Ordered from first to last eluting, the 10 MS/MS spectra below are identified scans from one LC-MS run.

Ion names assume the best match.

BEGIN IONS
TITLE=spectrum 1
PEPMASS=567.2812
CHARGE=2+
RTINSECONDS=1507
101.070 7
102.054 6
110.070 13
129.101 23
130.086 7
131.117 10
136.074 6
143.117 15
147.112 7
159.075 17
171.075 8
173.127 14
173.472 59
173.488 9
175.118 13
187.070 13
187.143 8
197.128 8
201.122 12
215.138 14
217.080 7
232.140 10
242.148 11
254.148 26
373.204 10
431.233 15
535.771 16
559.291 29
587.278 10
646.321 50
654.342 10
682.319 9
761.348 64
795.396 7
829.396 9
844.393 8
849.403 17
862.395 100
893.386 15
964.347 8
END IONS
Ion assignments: 175.12 (y(1)+ +R), 232.14 (y(2)+ +G), 431.23 (y(4)+ +AQ), 559.29 (y(6)+ +GA), 646.32 (y(7)+ +S), 761.35 (y(8)+ +D), 862.40 (y(9)+ +T), 159.08 (b(2)+ +AS), 373.20 (b(4)+ +IT), 254.15 (b(3)-H2O+), 173.13 (int(SI-CO)), 187.14 (int(IT-CO)), 197.13 (int(IT-H2O)), 201.12 (int(SI)), 215.14 (int(IT)), 217.08 (int(TD)), 101.07 (immonium Q)
Possible identities:
  ASITDSGAAQGR (99%)
Molecular formula: C44H76N16O19
Matched intensity: 58%
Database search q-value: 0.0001

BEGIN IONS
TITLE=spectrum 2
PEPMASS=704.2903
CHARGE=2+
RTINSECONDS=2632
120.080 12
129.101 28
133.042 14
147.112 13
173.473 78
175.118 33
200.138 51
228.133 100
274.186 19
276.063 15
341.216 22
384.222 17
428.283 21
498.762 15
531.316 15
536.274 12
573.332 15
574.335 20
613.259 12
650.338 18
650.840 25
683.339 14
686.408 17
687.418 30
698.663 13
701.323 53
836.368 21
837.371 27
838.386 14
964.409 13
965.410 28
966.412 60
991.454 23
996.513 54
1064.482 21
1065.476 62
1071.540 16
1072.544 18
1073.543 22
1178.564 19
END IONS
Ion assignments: 147.11 (y(1)+ +K), 701.32 (y(6)+), 276.06 (b(2)+ +C[+57.0215]D), 129.10 (y(1)-H2O+), 133.04 (a(1)+)
Possible identities:
  C[+57.0215]DASLC[+57.0215]PPMDNK (90%)
Molecular formula: C55H90N16O21S3
Matched intensity: 11%
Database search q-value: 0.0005

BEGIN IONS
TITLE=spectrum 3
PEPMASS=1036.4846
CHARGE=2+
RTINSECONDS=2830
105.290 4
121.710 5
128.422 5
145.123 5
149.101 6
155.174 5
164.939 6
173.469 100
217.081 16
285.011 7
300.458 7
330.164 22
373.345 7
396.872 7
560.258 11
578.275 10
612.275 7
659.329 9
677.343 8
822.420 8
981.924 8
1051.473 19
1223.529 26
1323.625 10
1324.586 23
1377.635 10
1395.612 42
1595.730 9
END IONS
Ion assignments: 822.42 (y(7)+), 1051.47 (y(10)+ +GGD), 1223.53 (y(12)+ +GD), 612.28 (y(12)++), 1324.59 (y(13)+ +T), 1395.61 (y(14)+ +A), 1595.73 (y(16)+ +TV), 217.08 (b(2)+ +SE), 330.16 (b(3)+ +L), 578.28 (b(5)+ +FT), 677.34 (b(6)+ +V), 1377.64 (y(14)-H2O+), 560.26 (b(5)-H2O+), 659.33 (b(6)-H2O+)
Possible identities:
  SELFTVATGDGGDAHQNQPK (90%)
Molecular formula: C87H134N26O33
Matched intensity: 55%
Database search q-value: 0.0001

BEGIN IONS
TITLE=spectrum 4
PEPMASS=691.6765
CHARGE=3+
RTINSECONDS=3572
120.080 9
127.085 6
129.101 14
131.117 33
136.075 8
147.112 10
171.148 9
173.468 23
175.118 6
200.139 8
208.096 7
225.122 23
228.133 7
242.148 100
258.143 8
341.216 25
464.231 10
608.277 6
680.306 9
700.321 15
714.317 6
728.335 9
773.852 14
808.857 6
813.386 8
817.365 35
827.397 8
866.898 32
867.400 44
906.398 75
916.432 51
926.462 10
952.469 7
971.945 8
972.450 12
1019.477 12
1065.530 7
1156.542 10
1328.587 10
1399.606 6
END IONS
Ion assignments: 147.11 (y(1)+ +K), 464.23 (y(4)+ +STE), 680.31 (y(6)+ +SE), 906.40 (y(8)+ +PE), 1019.48 (y(9)+ +L), 1156.54 (y(10)+ +H), 1328.59 (y(12)+ +GD), 700.32 (y(13)++ +A), 773.85 (y(14)++ +F), 817.37 (y(15)++ +S), 866.90 (y(16)++ +V), 916.43 (y(17)++ +V), 242.15 (b(2)+ +LQ), 341.22 (b(3)+ +V), 129.10 (y(1)-H2O+), 258.14 (y(2)-H2O+), 808.86 (y(15)-NH3++), 971.95 (y(18)-NH3++), 225.12 (b(2)-NH3+), 200.14 (int(QV-CO)), 228.13 (int(QV)), 120.08 (immonium F), 867.40 (y(16)++ M+1), 972.45 (y(18)-NH3++ M+1)
Possible identities:
  LQVVSFAGDHLPESESTEK (99%)
Molecular formula: C90H141N23O33
Matched intensity: 78%
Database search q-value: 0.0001

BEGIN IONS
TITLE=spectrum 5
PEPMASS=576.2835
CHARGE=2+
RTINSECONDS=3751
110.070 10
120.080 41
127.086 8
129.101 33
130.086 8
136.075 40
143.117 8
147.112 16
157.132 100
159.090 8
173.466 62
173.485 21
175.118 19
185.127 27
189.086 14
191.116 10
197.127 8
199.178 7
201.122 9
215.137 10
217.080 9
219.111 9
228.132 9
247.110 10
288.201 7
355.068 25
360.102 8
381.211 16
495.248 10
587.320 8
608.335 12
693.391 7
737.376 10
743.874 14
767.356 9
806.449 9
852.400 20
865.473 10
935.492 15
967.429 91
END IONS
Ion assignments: 147.11 (y(1)+ +K), 381.21 (y(3)+ +SF), 495.25 (y(4)+ +N), 608.34 (y(5)+ +L), 737.38 (y(6)+ +E), 852.40 (y(7)+ +D), 967.43 (y(8)+ +D), 185.13 (b(2)+ +AL), 129.10 (y(1)-H2O+), 130.09 (y(1)-NH3+), 157.13 (a(2)+), 228.13 (int(LN)), 360.10 (int(DDE)), 120.08 (immonium F)
Possible identities:
  ALDDELNSFK (99%)
Molecular formula: C50H78N12O19
Matched intensity: 52%
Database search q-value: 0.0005

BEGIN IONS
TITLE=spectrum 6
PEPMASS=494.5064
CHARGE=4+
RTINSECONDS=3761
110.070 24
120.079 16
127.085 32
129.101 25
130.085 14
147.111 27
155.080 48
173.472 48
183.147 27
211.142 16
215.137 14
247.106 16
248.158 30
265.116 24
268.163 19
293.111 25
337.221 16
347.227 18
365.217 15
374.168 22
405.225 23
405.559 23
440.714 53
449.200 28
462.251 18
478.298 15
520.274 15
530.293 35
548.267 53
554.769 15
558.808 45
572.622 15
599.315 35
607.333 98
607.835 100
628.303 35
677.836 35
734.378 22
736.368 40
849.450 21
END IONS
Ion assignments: 440.71 (y(7)++), 554.77 (y(9)++ +LD), 628.30 (y(10)++ +F), 677.84 (y(11)++ +V), 734.38 (y(12)++ +L), 849.45 (b(7)-H2O+), 215.14 (a(2)+), 110.07 (immonium H), 120.08 (immonium F)
Possible identities:
  LEQHLVFLDDRDYGVR (90%)
Molecular formula: C88H135N25O27
Matched intensity: 20%
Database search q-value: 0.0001
Probably co-isolated: EYVVGPLPGPLLHHDVTK/4 at m/z 493.52, with 147.11 (y(1)+), 248.16 (y(2)+), 293.11 (b(2)+), 347.23 (y(3)+), 462.25 (y(4)+), 548.27 (b(5)+), 736.37 (y(6)+)

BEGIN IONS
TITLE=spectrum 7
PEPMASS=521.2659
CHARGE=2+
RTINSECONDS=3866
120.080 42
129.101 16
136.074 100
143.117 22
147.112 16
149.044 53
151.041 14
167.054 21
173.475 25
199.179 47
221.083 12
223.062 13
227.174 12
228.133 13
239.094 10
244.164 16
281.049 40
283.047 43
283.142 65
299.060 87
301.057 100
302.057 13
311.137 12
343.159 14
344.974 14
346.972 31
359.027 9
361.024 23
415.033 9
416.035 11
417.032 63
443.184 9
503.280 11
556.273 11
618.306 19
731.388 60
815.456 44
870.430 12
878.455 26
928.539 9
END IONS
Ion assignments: 147.11 (y(1)+ +K), 503.28 (y(4)+ +NLE), 618.31 (y(5)+ +D), 731.39 (y(6)+ +L), 878.46 (y(7)+ +F), 311.14 (b(2)+ +YF), 129.10 (y(1)-H2O+), 283.14 (a(2)+), 343.16 (int(LDN)), 120.08 (immonium F), 136.07 (immonium Y)
Possible identities:
  YFLDNLEK (99%)
Molecular formula: C49H72N10O15
Matched intensity: 33%
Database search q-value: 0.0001

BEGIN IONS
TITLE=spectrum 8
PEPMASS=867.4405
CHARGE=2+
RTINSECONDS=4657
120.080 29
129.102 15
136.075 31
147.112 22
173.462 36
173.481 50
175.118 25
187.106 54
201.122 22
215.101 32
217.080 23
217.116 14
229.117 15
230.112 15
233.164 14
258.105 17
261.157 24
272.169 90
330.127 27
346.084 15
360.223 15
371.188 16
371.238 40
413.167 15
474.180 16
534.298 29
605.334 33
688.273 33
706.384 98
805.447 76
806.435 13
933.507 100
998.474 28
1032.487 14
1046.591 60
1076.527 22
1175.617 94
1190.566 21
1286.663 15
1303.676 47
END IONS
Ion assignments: 175.12 (y(1)+ +R), 272.17 (y(2)+ +P), 371.24 (y(3)+ +V), 534.30 (y(4)+ +Y), 605.33 (y(5)+ +A), 706.38 (y(6)+ +T), 805.45 (y(7)+ +V), 933.51 (y(8)+ +Q), 1046.59 (y(9)+ +L), 215.10 (b(2)+ +DV), 330.13 (b(3)+ +D), 688.27 (b(6)+ +TQE), 1286.66 (y(11)-NH3+), 413.17 (b(4)-H2O+), 187.11 (a(2)+), 201.12 (int(VT)), 217.08 (int(DT)), 230.11 (int(TQ)), 258.11 (int(QE)), 371.19 (int(QEL)), 474.18 (int(DTQE)), 136.08 (immonium Y)
Possible identities:
  DVDTQELQVTAYVPR (99%)
Molecular formula: C75H120N20O27
Matched intensity: 64%
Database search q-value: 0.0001

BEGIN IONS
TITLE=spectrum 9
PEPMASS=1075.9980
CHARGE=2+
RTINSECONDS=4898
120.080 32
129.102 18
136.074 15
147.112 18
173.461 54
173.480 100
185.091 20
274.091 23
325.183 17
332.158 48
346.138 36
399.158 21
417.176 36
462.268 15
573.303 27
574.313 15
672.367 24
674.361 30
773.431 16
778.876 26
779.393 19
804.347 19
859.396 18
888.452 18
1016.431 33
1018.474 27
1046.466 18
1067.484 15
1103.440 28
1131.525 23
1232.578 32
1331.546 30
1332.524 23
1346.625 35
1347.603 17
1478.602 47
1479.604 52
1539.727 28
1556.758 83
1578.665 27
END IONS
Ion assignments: 147.11 (y(1)+ +K), 674.36 (y(5)+), 773.43 (y(6)+ +V), 888.45 (y(7)+ +D), 1131.53 (y(9)+ +NE), 1232.58 (y(10)+ +T), 1346.63 (y(11)+ +N), 1556.76 (y(13)+ +PL), 778.88 (y(13)++), 129.10 (y(1)-H2O+), 1539.73 (y(13)-NH3+), 346.14 (b(3)-H2O+), 417.18 (b(4)-H2O+), 1067.48 (p-NH3++), 325.18 (int(PLN)), 120.08 (immonium F)
Possible identities:
  EFSAC[+57.0215]PLNTNEDVNNWLK (90%)
Molecular formula: C93H139N25O32S
Matched intensity: 39%
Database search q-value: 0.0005

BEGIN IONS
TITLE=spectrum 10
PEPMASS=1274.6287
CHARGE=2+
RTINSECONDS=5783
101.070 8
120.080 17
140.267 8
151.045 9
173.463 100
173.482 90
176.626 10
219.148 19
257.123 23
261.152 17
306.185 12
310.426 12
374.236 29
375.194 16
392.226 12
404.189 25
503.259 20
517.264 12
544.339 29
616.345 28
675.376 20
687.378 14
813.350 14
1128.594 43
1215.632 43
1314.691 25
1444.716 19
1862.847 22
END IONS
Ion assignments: 261.15 (y(2)+ +NK), 374.24 (y(3)+ +L), 544.34 (y(5)+ +GI), 675.38 (y(6)+ +M), 1128.59 (y(10)+), 1215.63 (y(11)+ +S), 1314.69 (y(12)+ +V), 375.19 (b(3)+ +VFQ), 503.26 (b(4)+ +Q), 616.35 (b(5)+ +L), 687.38 (b(6)+ +A), 219.15 (a(2)+), 257.12 (int(QQ)), 404.19 (int(FQQ)), 101.07 (immonium Q), 120.08 (immonium F)
Possible identities:
  VFQQLAGDDMEVSPNELMGILNK (90%)
Molecular formula: C110H178N28O37S2
Matched intensity: 54%
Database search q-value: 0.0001

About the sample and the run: Sample source (organism): Labeo rohita. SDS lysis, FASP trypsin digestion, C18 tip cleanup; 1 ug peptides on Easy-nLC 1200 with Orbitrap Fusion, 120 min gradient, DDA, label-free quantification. Recorded for this sample: material: intestine tissue; treatment: vehicle (PBS injection); time: 48 hours post infection. The protease used was trypsin. Fragmentation by HCD; spectra measured on Orbitrap Fusion.